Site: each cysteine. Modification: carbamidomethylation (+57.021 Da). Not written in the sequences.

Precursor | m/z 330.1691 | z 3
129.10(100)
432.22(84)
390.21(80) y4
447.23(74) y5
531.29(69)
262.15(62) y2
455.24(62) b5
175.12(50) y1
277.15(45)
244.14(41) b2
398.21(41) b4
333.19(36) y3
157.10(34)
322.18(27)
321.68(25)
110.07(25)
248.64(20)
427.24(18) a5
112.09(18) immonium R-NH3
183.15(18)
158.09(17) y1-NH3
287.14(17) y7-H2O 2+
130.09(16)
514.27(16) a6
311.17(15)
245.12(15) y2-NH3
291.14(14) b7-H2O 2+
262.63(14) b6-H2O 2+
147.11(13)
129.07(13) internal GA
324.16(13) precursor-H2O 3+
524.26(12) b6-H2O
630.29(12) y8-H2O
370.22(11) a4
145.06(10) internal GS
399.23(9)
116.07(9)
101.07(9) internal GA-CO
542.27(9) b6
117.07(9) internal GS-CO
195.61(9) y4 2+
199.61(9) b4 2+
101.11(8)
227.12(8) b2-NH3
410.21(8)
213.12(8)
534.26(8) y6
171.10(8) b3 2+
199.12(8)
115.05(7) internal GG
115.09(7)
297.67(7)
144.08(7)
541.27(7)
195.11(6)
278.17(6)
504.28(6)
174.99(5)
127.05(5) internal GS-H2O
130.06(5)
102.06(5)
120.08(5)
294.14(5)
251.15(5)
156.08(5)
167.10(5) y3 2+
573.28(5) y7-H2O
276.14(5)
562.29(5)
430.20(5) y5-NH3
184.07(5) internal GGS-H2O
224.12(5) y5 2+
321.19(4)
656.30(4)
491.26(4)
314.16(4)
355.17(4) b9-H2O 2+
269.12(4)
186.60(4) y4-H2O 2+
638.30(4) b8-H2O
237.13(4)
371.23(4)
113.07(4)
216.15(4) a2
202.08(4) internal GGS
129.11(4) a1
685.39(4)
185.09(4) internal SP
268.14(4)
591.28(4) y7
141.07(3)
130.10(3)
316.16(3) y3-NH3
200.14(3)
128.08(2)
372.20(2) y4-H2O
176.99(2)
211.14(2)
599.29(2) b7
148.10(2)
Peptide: RSPGGSGGASR
Match confidence: 99%
Modified residues: none; Elemental formula: C37H65N17O15; Calculated mass: 987.4846 Da; Precursor mass error: +0.9 ppm; Intensity explained: 53%; Measured neutral mass: 987.485 Da; Order taken from the database: R1-S2

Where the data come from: The biological source of the sample is Homo sapiens. Experimental condition: material: cell line; strain: OVISE. The sample was digested using trypsin. Frag. method: HCD.